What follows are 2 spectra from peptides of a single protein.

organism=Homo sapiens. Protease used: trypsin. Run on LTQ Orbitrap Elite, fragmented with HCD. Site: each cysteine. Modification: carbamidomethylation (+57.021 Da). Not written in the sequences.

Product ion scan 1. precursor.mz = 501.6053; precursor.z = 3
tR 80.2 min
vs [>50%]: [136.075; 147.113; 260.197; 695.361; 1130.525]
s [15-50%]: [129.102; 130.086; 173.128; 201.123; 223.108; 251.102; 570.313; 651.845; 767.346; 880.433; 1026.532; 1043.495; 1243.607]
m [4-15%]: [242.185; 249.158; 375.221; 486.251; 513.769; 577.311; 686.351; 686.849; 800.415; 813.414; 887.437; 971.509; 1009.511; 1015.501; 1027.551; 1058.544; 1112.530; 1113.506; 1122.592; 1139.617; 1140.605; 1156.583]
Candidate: ISYLGRFYQDLK (0.99)
Identified fragments: y1-H2O at 129.102, y1-NH3 at 130.086, Y immonium at 136.075, y1 at 147.113, a2 at 173.128, b2 at 201.123, internal-SY-CO at 223.108, y2-H2O at 242.185, internal-SY at 251.102, y2 at 260.197, y3 at 375.221, y4-NH3 at 486.251, y8^2 at 513.769, y9^2 at 570.313, y10^2 at 651.845, y11-H2O^2 at 686.351, y11-NH3^2 at 686.849, y11^2 at 695.361, y6 at 813.414, y8-NH3 at 1009.511, y8 at 1026.532, y9-NH3 at 1122.592, y9 at 1139.617, b10 at 1243.607

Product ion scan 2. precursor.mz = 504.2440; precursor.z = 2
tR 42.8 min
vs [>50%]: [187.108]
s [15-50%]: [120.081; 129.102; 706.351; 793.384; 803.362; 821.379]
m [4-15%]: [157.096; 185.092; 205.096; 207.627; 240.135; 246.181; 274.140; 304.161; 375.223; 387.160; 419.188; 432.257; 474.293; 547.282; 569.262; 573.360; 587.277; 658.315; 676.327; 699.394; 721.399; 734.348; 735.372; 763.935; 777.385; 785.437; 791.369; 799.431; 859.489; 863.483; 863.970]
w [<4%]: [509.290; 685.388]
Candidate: DRDVTFSPA (0.98)
Identified fragments: F immonium at 120.081, internal-SP-CO at 157.096, internal-SP at 185.092, y2 at 187.108, y3 at 274.140, b3 at 387.160, b5-H2O at 569.262, b5 at 587.277, a6 at 706.351, b6 at 734.348, a7 at 793.384, b7-H2O at 803.362, b7 at 821.379

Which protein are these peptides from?
Mesencephalic astrocyte-derived neurotrophic factor (MANF, P55145).

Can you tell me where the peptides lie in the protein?
ISYLGRFYQDLK (34-45), DRDVTFSPA (46-54).

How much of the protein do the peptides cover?
Sequence coverage is 12% (21 of 182 residues).